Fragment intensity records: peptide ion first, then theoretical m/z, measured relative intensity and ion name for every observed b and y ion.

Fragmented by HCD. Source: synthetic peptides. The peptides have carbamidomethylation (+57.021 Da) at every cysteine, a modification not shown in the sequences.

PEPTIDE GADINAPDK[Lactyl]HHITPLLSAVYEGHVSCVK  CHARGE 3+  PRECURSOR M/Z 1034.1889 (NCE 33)
> 129.066 17 b2
> 147.113 11 y1
> 244.093 100 b3
> 246.181 8 y2
> 357.177 12 b4
> 471.220 11 b5
> 542.257 30 b6
> 614.789 10 b11 2+
> 639.310 4 b7
> 721.855 23 b13 2+
> 770.381 6 b14 2+
> 786.393 15 y7
> 826.923 21 b15 2+
> 829.932 10 y15 2+
> 883.465 31 b16 2+
> 926.981 13 b17 2+
> 954.453 11 b9
> 962.500 16 b18 2+
> 1012.034 6 b19 2+
> 1091.512 10 b10
> 1228.571 12 b11
> 1255.127 5 b23 2+
> 1341.655 16 b12
> 1442.702 19 b13

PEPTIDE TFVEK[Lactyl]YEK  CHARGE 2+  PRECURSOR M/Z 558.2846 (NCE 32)
> 147.113 12 y1
> 249.123 58 b2
> 276.155 8 y2
> 320.171 1 y4 2+
> 348.192 5 b3
> 384.692 1 y5 2+
> 434.227 2 y6 2+
> 439.219 21 y3
> 477.234 1 b4
> 485.232 1 b7 2+
> 507.761 2 y7 2+
> 639.335 22 y4
> 677.350 1 b5
> 768.377 45 y5
> 867.446 100 y6
> 969.456 1 b7
> 1014.514 6 y7

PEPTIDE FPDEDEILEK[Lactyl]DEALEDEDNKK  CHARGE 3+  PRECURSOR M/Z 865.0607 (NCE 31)
> 147.113 48 y1
> 245.128 7 b2
> 275.208 2 y2
> 360.155 100 b3
> 374.677 2 y6 2+
> 389.251 6 y3
> 489.198 27 b4
> 504.278 25 y4
> 531.259 6 y9 2+
> 604.225 10 b5
> 633.320 31 y5
> 653.294 9 y11 2+
> 733.268 10 b6
> 748.347 15 y6
> 753.352 27 y12 2+
> 766.836 2 b12 2+
> 802.354 4 b13 2+
> 846.352 49 b7
> 874.415 24 y14 2+
> 877.390 40 y7
> 959.436 14 b8
> 990.474 33 y8
> 995.479 7 y16 2+
> 1045.452 3 b17 2+
> 1052.992 6 y17 2+
> 1061.511 16 y9
> 1088.478 23 b9
> 1175.027 5 y19 2+
> 1223.553 8 y20 2+
> 1305.580 22 y11
> 1403.621 3 b11
> 1603.701 5 b13
> 1634.739 6 y13
> 1747.823 1 y14

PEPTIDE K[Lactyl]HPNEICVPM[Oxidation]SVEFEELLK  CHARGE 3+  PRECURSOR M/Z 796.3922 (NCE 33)
> 147.113 29 y1
> 187.144 5 y3 2+
> 260.197 24 y2
> 338.182 85 b2
> 339.664 12 b5 2+
> 373.281 17 y3
> 396.206 9 b6 2+
> 502.324 17 y4
> 549.278 13 b4
> 631.366 15 y5
> 669.336 100 y11 2+
> 678.321 91 b5
> 778.435 33 y6
> 791.405 100 b6
> 878.905 3 b14 2+
> 907.477 51 y7
> 1006.546 23 y8
> 1093.578 78 y9
> 1240.613 19 y10
> 1337.666 71 y11

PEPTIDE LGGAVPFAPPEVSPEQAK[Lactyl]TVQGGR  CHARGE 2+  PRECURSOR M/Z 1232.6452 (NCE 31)
> 171.113 5 b2
> 175.119 18 y1
> 228.134 12 b3
> 232.140 2 y2
> 289.162 15 y3
> 299.171 40 b4
> 398.240 45 b5
> 417.220 11 y4
> 495.293 6 b6
> 516.289 6 y5
> 617.337 18 y6
> 642.361 11 b7
> 713.398 55 b8
> 810.451 5 b9
> 817.453 3 y7
> 827.923 5 y15 2+
> 876.450 100 y16 2+
> 888.490 4 y8
> 907.504 1 b10
> 911.968 8 y17 2+
> 1024.539 1 b20 2+
> 1034.029 16 y19 2+
> 1036.546 2 b11
> 1083.563 2 y20 2+
> 1088.568 2 b21 2+
> 1145.589 1 b23 2+
> 1145.591 1 y10
> 1222.647 3 b13
> 1242.644 18 y11
> 1329.676 23 y12
> 1428.744 5 y13
> 1557.787 3 y14
> 1654.839 2 y15
> 1751.892 38 y16
> 1822.929 2 y17

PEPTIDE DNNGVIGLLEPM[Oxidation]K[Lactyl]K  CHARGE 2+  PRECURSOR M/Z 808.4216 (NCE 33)
> 147.113 5 y1
> 230.077 16 b2
> 344.120 5 b3
> 347.229 15 y2
> 401.142 48 b4
> 494.264 4 y3
> 500.210 13 b5
> 591.317 100 y4
> 613.294 2 b6
> 670.315 1 b7
> 720.360 16 y5
> 783.400 1 b8
> 833.444 19 y6
> 896.484 1 b9
> 946.528 8 y7
> 1003.549 48 y8
> 1116.633 46 y9
> 1215.702 3 y10
> 1272.723 3 y11

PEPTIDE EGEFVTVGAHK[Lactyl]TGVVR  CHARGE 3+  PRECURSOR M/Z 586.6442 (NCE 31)
> 175.119 53 y1
> 187.071 14 b2
> 274.187 3 y2
> 316.114 5 b3
> 434.754 26 y7 2+
> 470.272 10 y8 2+
> 498.783 94 y9 2+
> 531.325 26 y5
> 548.317 51 y10 2+
> 598.841 100 y11 2+
> 648.375 33 y12 2+
> 721.909 19 y13 2+
> 731.441 14 y6
> 814.941 5 y15 2+
> 868.500 21 y7
> 890.425 1 b9
> 939.537 1 y8
> 996.559 41 y9
> 1095.627 1 y10
> 1196.675 8 y11

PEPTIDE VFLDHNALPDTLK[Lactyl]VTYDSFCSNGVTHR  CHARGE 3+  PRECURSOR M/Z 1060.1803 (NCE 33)
> 175.119 26 y1
> 247.144 9 b2
> 312.178 15 y2
> 385.699 2 y7 2+
> 413.226 24 y3
> 569.315 12 y5
> 612.306 14 b11 2+
> 612.314 14 b5
> 683.358 12 y6
> 726.357 12 b6
> 768.906 5 b13 2+
> 770.390 24 y7
> 797.394 36 b7
> 910.478 100 b8
> 1122.558 10 b10
> 1223.605 11 b11
> 1336.690 31 b12
> 1536.806 12 b13
> 1635.874 3 b14

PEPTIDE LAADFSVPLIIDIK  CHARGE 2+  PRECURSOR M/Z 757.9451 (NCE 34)
> 147.113 8 y1
> 185.128 57 b2
> 256.166 10 b3
> 260.197 17 y2
> 371.193 15 b4
> 375.224 15 y3
> 406.268 3 y7 2+
> 488.308 20 y4
> 518.261 2 b5
> 601.392 11 y5
> 605.293 1 b6
> 714.476 2 y6
> 811.529 100 y7
> 910.597 15 y8
> 997.629 29 y9
> 1144.698 12 y10
> 1259.725 9 y11
> 1330.762 12 y12
> 1401.799 2 y13